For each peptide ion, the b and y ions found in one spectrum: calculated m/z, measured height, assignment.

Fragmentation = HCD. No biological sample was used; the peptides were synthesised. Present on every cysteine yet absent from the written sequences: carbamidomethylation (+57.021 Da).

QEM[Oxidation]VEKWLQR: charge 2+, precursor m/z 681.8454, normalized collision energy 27
175.119 42 y1
258.108 30 b2
303.178 29 y2
405.144 24 b3
416.262 55 y3
504.212 9 b4
553.295 81 y8++
602.341 100 y4
617.816 37 y9++
633.255 17 b5
730.436 84 y5
859.478 75 y6
947.429 7 b7
958.547 47 y7
1105.582 35 y8

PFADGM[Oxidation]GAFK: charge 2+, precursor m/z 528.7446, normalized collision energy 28
147.113 25 y1
245.128 66 b2
294.181 7 y2
316.166 19 b3
431.193 16 b4
569.275 14 y5
626.297 21 y6
741.324 27 y7
812.361 100 y8
959.429 51 y9

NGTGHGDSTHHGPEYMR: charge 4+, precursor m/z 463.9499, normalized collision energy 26
172.072 11 b2
306.159 14 y2
376.673 11 y6++
405.517 21 y10+++
469.223 32 y3
508.553 23 y13+++
513.732 19 y8++
527.560 47 y14+++
561.243 30 y15+++
580.250 100 y16+++
598.265 8 y4
607.772 9 y10++
693.796 28 y12++
752.340 36 y6
889.398 10 y7

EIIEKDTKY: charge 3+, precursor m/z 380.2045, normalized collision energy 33
182.081 100 y1
243.134 15 b2
310.176 23 y2
327.676 12 y5++
392.198 8 y6++
411.224 25 y3
448.740 13 y7++
479.266 2 b8++
526.251 29 y4
654.346 31 y5
783.388 24 y6

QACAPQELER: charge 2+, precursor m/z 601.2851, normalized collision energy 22
175.119 6 y1
200.103 14 b2
304.162 7 y2
360.134 8 b3
386.203 25 y6++
417.246 8 y3
421.722 7 y7++
431.171 10 b4
501.737 12 y8++
528.224 1 b5
537.256 2 y9++
546.288 7 y4
656.282 1 b6
674.347 4 y5
771.400 100 y6
785.325 1 b7
842.437 22 y7
898.409 1 b8
1002.467 24 y8
1027.451 1 b9
1073.504 2 y9

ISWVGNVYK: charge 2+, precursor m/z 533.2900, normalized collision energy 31
147.113 7 y1
201.123 39 b2
310.176 20 y2
387.203 8 b3
409.245 7 y3
433.232 11 y7++
476.748 1 y8++
486.271 1 b4
523.287 6 y4
580.309 100 y5
657.336 1 b6
679.377 85 y6
756.404 1 b7
865.457 85 y7
952.489 95 y8

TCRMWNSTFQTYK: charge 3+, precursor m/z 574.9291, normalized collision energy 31
147.113 70 y1
262.086 12 b2
310.176 25 y2
343.679 11 y5++
368.157 40 b5++
411.224 35 y3
418.187 20 b3
425.178 35 b6++
468.694 13 b7++
539.282 49 y4
549.227 36 b4
686.351 100 y5
707.306 16 b11++
731.351 19 y11++
735.307 28 b5
787.398 52 y6
811.366 29 y12++
849.349 25 b6
874.430 62 y7
936.381 12 b7
988.473 17 y8

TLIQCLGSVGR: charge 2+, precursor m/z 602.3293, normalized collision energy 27
175.119 3 y1
215.139 100 b2
232.140 15 y2
294.677 1 y6++
328.223 21 b3
331.209 6 y3
374.692 2 y7++
418.241 12 y4
438.721 23 y8++
456.282 7 b4
475.262 55 y5
495.263 46 y9++
551.805 4 y10++
588.346 35 y6
616.312 7 b5
729.396 3 b6
748.377 91 y7
786.418 1 b7
873.450 1 b8
876.436 99 y8
972.518 2 b9
989.520 62 y9
1102.604 1 y10

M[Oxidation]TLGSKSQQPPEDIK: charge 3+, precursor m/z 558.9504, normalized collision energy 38
147.113 45 y1
249.090 28 b2
260.197 54 y2
349.690 6 y6++
361.181 1 b7++
362.174 6 b3
375.224 8 y3
489.240 2 b9++
504.266 4 y4
585.312 5 y10++
601.319 36 y5
628.828 1 y11++
657.338 8 y12++
698.372 100 y6
713.880 5 y13++
721.355 2 b7
826.430 3 y7
849.413 1 b8
977.472 1 b9
1041.521 10 y9

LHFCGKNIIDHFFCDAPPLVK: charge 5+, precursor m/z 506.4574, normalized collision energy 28
147.113 18 y1
228.663 3 y4++
246.181 15 y2
251.150 24 b2
277.189 57 y5++
359.265 6 y3
372.187 3 b6++
398.219 4 b3
429.208 6 b7++
445.892 5 b11+++
456.318 71 y4
485.750 15 b8++
494.915 10 b12+++
543.938 18 b13+++
553.371 100 y5
597.282 9 b14+++
635.624 92 b15+++
659.303 8 b16+++
668.335 10 b11++
741.869 12 b12++
743.366 6 b6
815.403 13 b13++
952.932 23 b15++